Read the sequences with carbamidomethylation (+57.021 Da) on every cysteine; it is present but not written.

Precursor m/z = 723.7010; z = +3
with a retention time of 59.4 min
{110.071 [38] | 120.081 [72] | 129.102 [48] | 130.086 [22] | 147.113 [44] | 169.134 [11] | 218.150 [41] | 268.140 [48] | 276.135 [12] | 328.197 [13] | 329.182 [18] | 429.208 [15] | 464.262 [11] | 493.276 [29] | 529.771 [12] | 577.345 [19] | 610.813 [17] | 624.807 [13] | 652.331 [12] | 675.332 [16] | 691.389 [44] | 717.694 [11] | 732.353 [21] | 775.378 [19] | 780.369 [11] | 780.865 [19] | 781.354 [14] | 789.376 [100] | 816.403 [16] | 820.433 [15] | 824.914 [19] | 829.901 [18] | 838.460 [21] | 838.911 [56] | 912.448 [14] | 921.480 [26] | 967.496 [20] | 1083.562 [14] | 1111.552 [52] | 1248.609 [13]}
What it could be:
  (pyro)-QRPVLNFESGHTNNVFQAK [very high]
Modified residues: cyclisation to pyroglutamate on the N-terminus
Formula: C96H145N29O29
Monoisotopic mass: 2168.0763 Da
Error: +2.2 ppm
Explained intensity: 90%
Cleavages seen: 15 of 18
Protein match: DDB1- and CUL4-associated factor 8-like protein 2 (DCAF8L2, P0C7V8)
Position in protein: 260-278
Marked peaks: 147.113 = y1+, 218.150 = y2+, 493.276 = y4+, 820.433 = y7+, 921.480 = y8+, 529.771 = y9++, 268.140 = b2+, 464.262 = b4+, 577.345 = b5+, 691.389 = b6+, 838.460 = b7+, 967.496 = b8+, 1111.552 = b10+, 1248.609 = b11+, 624.807 = b11++, 675.332 = b12++, 732.353 = b13++, 789.376 = b14++, 838.911 = b15++, 912.448 = b16++, 129.102 = y1-H2O+, 130.086 = y1-NH3+, 328.197 = y3-H2O+, 329.182 = y3-NH3+, 780.369 = b14-H2O++, 780.865 = b14-NH3++, 829.901 = b15-H2O++, 1083.562 = a10+, 717.694 = parent-H2O+++, 276.135 = int. FQ, 429.208 = int. TNNV, 110.071 = imm. H, 120.081 = imm. F

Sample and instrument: The sample was prepared from Homo sapiens. The sample: clinical group: histologically normal; time: adult; material: testis; extract: basic reversed-phase peptide fractionation; method: basic reversed-phase fractionation, LTQ Orbitrap Elite; fraction: 17. Digestion was done with trypsin. Fragmentation = HCD.